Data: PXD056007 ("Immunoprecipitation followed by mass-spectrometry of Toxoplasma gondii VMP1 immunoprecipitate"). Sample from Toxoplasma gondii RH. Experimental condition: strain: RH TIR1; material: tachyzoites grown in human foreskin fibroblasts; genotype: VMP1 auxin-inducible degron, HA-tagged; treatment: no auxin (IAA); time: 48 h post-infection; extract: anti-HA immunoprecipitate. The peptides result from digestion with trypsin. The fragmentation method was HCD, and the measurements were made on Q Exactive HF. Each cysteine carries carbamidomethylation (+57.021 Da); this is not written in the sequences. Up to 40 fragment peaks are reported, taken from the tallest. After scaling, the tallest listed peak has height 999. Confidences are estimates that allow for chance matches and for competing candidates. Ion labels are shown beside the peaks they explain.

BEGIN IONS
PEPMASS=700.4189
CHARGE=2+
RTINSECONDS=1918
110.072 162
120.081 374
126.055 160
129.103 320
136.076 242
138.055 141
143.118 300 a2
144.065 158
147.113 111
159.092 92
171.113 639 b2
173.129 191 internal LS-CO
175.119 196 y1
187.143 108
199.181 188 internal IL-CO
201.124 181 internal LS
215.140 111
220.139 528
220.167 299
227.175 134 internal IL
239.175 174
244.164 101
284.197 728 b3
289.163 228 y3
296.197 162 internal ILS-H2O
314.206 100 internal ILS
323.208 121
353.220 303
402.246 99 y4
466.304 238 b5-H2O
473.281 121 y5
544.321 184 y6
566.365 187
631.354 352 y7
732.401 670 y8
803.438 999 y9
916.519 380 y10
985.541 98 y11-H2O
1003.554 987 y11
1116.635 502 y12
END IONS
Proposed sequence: AVILSLATSAAIGGR
Estimated confidence: very high
Next best: none found
Chemical formula: C61H110N18O19
Theoretical neutral mass: 1398.8195 Da
Precursor error: +2.7 ppm
Cleavages seen: 12 of 14
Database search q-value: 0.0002
Order not fixed by the main ion series: A1-V2